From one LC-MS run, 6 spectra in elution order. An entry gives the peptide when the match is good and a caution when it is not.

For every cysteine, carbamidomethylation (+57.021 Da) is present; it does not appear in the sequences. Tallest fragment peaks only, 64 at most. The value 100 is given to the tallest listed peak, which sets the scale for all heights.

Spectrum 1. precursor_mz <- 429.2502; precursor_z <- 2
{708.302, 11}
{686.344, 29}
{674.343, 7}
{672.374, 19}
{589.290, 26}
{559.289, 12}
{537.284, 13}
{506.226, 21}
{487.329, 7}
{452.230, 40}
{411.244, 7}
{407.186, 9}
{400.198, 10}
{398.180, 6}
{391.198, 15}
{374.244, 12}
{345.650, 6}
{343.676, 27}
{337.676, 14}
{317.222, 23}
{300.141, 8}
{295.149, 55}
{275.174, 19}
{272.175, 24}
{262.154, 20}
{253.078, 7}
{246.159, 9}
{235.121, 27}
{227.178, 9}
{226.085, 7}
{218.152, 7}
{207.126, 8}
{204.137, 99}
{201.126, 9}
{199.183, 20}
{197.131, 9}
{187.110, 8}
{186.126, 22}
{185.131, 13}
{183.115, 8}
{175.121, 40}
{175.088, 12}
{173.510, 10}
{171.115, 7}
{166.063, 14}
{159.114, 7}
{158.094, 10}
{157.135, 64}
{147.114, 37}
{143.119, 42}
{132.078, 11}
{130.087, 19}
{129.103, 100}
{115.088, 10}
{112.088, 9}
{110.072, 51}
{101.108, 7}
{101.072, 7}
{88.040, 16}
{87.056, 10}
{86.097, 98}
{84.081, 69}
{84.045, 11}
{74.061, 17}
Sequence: NQQIVAGK
Assignment confidence: very strong
Runners-up: none
Modifications: none
Formula: C36H64N12O12
Precursor mass error: +10.7 ppm
Intensity explained: 39%
Residues the ladder does not order: N1-Q3
Annotation:
imm. Q-NH3	84.045
imm. K-NH3	84.081
imm. L/I	86.097
a1	87.056
imm. Q	101.072
imm. K	101.108
y1-H2O	129.103
y1-NH3	130.087
y1	147.114
y2-H2O	186.126
y2-NH3	187.110
y2	204.137
b2-NH3	226.085
y3	275.174
y4	374.244
y5	487.329

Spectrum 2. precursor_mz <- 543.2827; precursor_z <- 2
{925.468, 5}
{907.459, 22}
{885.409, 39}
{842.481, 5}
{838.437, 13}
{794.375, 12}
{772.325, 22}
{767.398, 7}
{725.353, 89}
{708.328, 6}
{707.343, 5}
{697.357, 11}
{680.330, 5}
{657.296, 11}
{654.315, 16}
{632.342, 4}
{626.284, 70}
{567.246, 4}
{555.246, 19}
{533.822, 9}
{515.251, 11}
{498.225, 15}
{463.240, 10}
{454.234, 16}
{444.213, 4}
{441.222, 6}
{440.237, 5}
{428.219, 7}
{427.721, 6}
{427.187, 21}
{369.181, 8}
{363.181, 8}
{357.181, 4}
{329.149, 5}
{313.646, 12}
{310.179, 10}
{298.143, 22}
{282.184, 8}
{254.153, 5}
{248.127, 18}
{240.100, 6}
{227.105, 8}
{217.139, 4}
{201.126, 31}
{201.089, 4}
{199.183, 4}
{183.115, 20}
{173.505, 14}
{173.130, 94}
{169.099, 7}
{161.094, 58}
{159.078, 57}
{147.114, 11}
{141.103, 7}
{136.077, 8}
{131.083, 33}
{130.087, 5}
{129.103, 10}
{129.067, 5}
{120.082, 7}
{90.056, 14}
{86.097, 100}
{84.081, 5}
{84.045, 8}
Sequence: APEAEQVLSAA
Assignment confidence: very strong
Runners-up: none
Modifications: none
Formula: C46H76N12O18
Precursor mass error: +9.9 ppm
Intensity explained: 73%
Residues the ladder does not order: A1-P2
Annotation:
imm. E-H2O	84.045
imm. L/I	86.097
y1	90.056
internal SA-CO	131.083
a2	141.103
internal SA	159.078
y2	161.094
b2	169.099
internal LS-CO	173.130
internal LS-H2O	183.115
internal EA	201.089
internal LS	201.126
internal PE	227.105
y3	248.127
b3	298.143
internal AEQ	329.149
internal EQV	357.181
b4	369.181
internal PEAE	427.187
internal AEQV	428.219
b5	498.225
internal PEAEQ	555.246
b6	626.284
internal PEAEQV	654.315
a7	697.357
b7-H2O	707.343
b7-NH3	708.328
b7	725.353
b8	838.437
b9-H2O	907.459
b9	925.468

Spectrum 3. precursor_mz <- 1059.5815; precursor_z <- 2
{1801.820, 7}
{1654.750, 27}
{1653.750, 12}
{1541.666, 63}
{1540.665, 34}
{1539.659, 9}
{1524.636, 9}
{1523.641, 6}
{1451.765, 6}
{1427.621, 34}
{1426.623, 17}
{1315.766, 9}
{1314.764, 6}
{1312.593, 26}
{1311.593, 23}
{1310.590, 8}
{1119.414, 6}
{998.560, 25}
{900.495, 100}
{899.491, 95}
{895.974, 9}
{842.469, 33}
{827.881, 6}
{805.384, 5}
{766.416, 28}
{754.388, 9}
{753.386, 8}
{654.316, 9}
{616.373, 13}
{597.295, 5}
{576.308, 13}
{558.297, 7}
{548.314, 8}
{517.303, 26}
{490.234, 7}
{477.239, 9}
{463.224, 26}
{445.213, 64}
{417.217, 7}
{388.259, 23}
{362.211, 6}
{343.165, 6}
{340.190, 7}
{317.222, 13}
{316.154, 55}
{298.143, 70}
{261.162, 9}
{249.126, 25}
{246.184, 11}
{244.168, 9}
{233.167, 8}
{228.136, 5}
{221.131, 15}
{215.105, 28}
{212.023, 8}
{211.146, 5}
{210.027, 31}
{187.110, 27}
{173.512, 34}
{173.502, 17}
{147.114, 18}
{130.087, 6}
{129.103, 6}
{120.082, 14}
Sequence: ITIPIETANANTIPLSELAH
Assignment confidence: weak
Runners-up: IPISSNNKNKIFSLAETNK [very weak]
More than one peptide fits the precursor and some of the fragments.
Annotation, taking the likeliest candidate:
y7	766.416
y17^2+	895.974
y14	1451.765

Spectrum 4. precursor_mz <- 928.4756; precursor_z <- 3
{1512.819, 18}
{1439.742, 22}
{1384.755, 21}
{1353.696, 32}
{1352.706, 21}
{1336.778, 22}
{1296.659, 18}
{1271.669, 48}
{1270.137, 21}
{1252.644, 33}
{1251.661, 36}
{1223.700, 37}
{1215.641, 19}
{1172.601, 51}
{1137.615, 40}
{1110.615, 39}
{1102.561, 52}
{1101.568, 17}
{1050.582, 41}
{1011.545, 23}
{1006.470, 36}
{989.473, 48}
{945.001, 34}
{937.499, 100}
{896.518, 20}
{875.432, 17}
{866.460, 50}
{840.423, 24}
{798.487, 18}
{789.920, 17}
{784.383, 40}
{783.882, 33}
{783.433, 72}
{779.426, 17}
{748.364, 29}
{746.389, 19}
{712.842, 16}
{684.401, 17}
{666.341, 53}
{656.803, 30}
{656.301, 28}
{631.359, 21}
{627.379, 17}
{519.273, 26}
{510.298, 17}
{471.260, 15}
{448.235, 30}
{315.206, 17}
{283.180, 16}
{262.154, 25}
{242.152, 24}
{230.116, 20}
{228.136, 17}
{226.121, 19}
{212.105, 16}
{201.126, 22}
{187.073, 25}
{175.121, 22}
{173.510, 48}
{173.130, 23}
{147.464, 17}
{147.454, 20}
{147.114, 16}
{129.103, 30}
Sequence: DKASLNDDSLHDLAALLNEDSGIAQR at M+2
Assignment confidence: strong
Runners-up: none
Modifications: none
Formula: C115H189N35O45
Intensity explained: 23%
Residues the ladder does not order: D1-D12, S21-Q25
Annotation:
y1	175.121
b2-H2O	226.121
y6	631.359
b12^2+	656.301
b12^2+ isotope	656.803
b13^2+	712.842
y7	746.389
b14^2+	748.364
b15^2+	783.882
b15^2+ isotope	784.383
b16^2+	840.423
y8	875.432
y9	989.473
y10	1102.561
y11	1215.641

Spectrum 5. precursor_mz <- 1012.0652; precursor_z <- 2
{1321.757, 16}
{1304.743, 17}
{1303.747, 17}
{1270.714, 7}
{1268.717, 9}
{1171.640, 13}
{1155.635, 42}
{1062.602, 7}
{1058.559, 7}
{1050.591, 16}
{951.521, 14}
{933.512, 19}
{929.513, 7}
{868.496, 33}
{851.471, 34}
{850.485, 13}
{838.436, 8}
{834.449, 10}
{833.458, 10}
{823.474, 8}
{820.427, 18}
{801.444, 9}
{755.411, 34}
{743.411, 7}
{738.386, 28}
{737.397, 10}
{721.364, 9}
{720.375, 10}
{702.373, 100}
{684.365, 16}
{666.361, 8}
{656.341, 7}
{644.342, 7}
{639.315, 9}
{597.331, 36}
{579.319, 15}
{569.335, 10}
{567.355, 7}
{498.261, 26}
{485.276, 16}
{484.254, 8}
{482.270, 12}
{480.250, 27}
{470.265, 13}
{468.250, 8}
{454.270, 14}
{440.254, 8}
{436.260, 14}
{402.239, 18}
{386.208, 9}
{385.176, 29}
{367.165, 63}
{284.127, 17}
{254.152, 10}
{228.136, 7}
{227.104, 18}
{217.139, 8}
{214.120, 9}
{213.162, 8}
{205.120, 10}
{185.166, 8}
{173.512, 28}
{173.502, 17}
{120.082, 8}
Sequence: ASLNVGNVLPLGSVPEGTIVS
Assignment confidence: strong
Runners-up: none
Modifications: none
Formula: C89H151N23O30
Precursor mass error: +8.0 ppm
Intensity explained: 58%
Residues the ladder does not order: A1-N4, G6-N7, P10-S13, P15-I19, V20-S21
Annotation:
internal VL-CO	185.166
y2	205.120
internal VL	213.162
internal NV	214.120
internal PE	227.104
internal LN	228.136
b3-H2O	254.152
internal PEG	284.127
internal PEGT	385.176
b4	386.208
internal PLGSV	454.270
b5-NH3	468.250
b5	485.276
internal PEGTI	498.261
internal PEGTIV	597.331
b7-NH3	639.315
b7	656.341
y7-H2O	684.365
y7	702.373
b8-H2O	737.397
b8-NH3	738.386
b8	755.411
y8	801.444
b9-H2O	850.485
b9-NH3	851.471
b9	868.496
y12	1155.635
y13	1268.717
b14-H2O	1303.747
b14-NH3	1304.743
b14	1321.757

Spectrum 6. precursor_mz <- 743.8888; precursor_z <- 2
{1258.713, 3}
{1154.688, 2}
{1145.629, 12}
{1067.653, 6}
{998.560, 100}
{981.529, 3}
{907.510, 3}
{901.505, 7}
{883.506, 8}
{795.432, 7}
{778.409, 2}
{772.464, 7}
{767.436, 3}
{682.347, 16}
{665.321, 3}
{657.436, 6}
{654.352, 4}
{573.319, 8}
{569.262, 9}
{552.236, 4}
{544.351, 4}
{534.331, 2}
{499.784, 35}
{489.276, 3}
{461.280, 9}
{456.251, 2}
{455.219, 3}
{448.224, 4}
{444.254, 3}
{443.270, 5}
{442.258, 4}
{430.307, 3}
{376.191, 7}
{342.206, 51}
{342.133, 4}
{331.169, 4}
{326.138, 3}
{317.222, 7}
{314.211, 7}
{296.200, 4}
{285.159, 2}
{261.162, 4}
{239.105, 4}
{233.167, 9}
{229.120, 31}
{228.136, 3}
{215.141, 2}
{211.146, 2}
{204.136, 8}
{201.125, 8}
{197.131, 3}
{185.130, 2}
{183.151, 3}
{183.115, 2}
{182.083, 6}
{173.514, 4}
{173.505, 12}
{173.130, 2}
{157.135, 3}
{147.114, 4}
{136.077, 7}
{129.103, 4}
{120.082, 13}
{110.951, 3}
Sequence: YINGLPTVFGVSGY
Assignment confidence: weak
Runners-up: none
Annotation:
imm. F	120.082
imm. Y	136.077
y1	182.083
y2	239.105
y3	326.138
b4	448.224

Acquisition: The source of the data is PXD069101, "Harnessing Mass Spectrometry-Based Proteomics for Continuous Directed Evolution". Source organism: Saccharomyces cerevisiae. Sample details: method: nano C18 LC, Orbitrap Fusion DDA, label-free. Digest: trypsin. Fragment ions were generated by HCD.